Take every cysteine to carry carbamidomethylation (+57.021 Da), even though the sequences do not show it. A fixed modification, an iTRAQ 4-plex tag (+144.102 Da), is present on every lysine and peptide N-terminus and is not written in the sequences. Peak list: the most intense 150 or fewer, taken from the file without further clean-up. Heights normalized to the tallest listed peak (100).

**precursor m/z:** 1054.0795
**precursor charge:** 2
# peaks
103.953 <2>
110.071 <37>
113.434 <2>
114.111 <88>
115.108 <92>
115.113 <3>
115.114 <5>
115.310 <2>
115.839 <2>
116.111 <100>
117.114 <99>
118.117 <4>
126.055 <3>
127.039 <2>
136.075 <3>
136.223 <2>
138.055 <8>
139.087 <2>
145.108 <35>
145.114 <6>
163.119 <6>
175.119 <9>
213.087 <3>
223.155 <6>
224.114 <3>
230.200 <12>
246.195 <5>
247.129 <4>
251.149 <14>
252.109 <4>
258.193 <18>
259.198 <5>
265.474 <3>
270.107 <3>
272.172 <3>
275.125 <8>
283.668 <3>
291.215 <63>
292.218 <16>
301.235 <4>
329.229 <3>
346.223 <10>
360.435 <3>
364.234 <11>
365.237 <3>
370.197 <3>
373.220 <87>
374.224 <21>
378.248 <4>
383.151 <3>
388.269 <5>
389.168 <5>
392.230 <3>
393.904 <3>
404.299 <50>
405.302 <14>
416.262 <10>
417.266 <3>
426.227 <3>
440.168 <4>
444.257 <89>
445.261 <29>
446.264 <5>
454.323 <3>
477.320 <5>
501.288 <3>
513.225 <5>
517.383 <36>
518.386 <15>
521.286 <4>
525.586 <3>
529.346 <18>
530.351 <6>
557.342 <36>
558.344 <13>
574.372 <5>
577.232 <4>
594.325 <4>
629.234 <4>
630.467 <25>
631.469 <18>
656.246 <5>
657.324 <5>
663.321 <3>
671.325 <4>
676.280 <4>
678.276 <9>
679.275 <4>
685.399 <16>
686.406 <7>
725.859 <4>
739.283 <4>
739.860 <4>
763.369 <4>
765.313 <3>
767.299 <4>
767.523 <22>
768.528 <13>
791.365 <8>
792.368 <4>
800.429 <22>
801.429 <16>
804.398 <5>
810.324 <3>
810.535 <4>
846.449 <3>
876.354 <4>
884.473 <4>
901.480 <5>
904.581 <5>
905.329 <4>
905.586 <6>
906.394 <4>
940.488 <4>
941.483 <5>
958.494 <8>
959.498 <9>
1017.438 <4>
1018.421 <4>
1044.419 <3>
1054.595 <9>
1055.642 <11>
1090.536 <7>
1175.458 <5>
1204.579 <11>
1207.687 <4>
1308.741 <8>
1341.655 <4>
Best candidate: LDALQDTGMNHHLLLK (confidence 99%)
Modifications: only the fixed ones; Molecular formula: C87[13C]6H155N25[15N]2O26S; Precursor mass error: -2.6 ppm; Explained intensity: 80%; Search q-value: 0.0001
Assignments: {"110.071": "imm H", "114.111": "reporter ion", "115.108": "reporter ion", "115.113": "reporter ion", "115.114": "reporter ion", "116.111": "reporter ion", "117.114": "reporter ion", "118.117": "reporter ion M+1", "145.108": "tag ion", "223.155": "internal-HL-CO", "224.114": "internal-NH-CO", "230.200": "a1", "247.129": "internal-HH-CO", "251.149": "internal-HL", "252.109": "internal-NH", "258.193": "b1", "259.198": "b1 M+1", "275.125": "internal-HH", "291.215": "y1", "292.218": "y1 M+1", "364.234": "internal-HLL", "365.237": "internal-HLL M+1", "373.220": "b2", "374.224": "b2 M+1", "383.151": "internal-MNH", "389.168": "internal-NHH", "404.299": "y2", "405.302": "y2 M+1", "416.262": "a3", "417.266": "a3 M+1", "440.168": "internal-GMNH", "444.257": "b3", "445.261": "b3 M+1", "446.264": "b3 M+2", "477.320": "internal-HLLL", "517.383": "y3", "518.386": "y3 M+1", "529.346": "a4", "530.351": "a4 M+1", "557.342": "b4", "558.344": "b4 M+1", "630.467": "y4", "631.469": "y4 M+1", "685.399": "b5", "686.406": "b5 M+1", "767.523": "y5", "768.528": "y5 M+1", "800.429": "b6", "801.429": "b6 M+1", "901.480": "b7", "904.581": "y6", "940.488": "b8-H2O", "941.483": "b8-H2O M+1", "958.494": "b8", "959.498": "b8 M+1"}

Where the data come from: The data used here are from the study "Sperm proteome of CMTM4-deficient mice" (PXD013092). The sample was sourced from Mus musculus. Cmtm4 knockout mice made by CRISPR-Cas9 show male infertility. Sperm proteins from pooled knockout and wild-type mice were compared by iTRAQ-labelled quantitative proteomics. Recorded for this sample: material: sperm; itraq mix: Cmtm4 knockout and wild type. Protease: trypsin. Mass spectrometer: Q Exactive.